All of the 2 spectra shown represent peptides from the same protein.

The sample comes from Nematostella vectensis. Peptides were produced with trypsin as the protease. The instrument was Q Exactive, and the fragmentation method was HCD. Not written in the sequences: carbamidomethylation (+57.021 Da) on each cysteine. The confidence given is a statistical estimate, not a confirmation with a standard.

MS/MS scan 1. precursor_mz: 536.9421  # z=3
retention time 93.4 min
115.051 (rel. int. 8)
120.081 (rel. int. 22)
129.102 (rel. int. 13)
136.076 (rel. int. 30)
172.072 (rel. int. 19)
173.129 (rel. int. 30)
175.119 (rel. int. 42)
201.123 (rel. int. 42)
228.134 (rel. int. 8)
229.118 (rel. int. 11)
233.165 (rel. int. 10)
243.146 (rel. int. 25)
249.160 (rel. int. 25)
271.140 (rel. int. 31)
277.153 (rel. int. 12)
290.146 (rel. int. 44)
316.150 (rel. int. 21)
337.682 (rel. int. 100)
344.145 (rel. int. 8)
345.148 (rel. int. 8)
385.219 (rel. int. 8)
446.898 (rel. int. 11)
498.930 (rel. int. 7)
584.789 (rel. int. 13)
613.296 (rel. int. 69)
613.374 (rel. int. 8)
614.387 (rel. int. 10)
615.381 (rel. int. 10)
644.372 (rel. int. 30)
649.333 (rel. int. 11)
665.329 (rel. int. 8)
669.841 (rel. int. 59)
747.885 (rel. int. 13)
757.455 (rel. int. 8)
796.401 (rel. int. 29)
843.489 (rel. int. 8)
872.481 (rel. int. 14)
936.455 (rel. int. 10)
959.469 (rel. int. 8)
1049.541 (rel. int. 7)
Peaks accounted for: 175.119 -> y1 +R; 290.146 -> y2 +D; 337.682 -> y5^2 +LRD; 584.789 -> y9^2; 613.296 -> y10^2 +G; 669.841 -> y11^2 +L; 446.898 -> y11^3; 747.885 -> y13^2 +GV; 498.930 -> y13^3; 115.051 -> b1 +[+43.0058]-A; 172.072 -> b2 +G; 271.140 -> b3 +V; 243.146 -> a3; 201.123 -> int DL-CO; 229.118 -> int DL; 385.219 -> int DLR
Leading candidate: [+43.0058]-AGVLGHLEDLRDDR [good, 85%]

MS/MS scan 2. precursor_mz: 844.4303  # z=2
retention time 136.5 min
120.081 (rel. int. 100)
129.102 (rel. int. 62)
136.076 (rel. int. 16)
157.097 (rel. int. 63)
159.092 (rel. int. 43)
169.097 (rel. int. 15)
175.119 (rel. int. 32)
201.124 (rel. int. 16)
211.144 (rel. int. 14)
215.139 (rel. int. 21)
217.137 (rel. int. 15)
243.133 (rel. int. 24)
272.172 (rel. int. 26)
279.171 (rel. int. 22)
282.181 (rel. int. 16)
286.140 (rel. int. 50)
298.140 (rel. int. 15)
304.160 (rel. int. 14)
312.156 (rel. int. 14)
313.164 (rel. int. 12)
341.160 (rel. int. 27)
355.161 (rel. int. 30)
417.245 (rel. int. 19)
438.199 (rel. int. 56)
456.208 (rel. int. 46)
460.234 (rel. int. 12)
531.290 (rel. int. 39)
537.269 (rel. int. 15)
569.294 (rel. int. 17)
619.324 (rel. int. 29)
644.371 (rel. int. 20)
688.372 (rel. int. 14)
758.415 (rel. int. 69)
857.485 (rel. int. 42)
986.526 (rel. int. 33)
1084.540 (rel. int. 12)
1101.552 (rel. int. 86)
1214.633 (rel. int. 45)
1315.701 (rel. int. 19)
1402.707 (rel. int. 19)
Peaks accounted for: 175.119 -> y1 +R; 304.160 -> y2 +E; 417.245 -> y3 +L; 531.290 -> y4 +N; 644.371 -> y5 +L; 758.415 -> y6 +N; 857.485 -> y7 +V; 986.526 -> y8 +E; 1101.552 -> y9 +D; 1214.633 -> y10 +L; 1315.701 -> y11 +T; 1402.707 -> y12 +S; 157.097 -> b1 +[+43.0058]-L; 286.140 -> b2 +E; 1084.540 -> y9-NH3; 355.161 -> b3-H2O; 456.208 -> b4-H2O; 569.294 -> b5-H2O; 129.102 -> a1; 215.139 -> int TL; 243.133 -> int LE
Leading candidate: [+43.0058]-LESTLDEVNLNLER [good, 90%]

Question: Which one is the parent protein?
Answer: Myosin motor domain-containing protein (NEMVEDRAFT_v1g60683, A7RUF8).

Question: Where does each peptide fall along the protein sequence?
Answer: AGVLGHLEDLRDDR (49-62), LESTLDEVNLNLER (309-322).

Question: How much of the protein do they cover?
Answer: 28 of 513 residues covered (5%).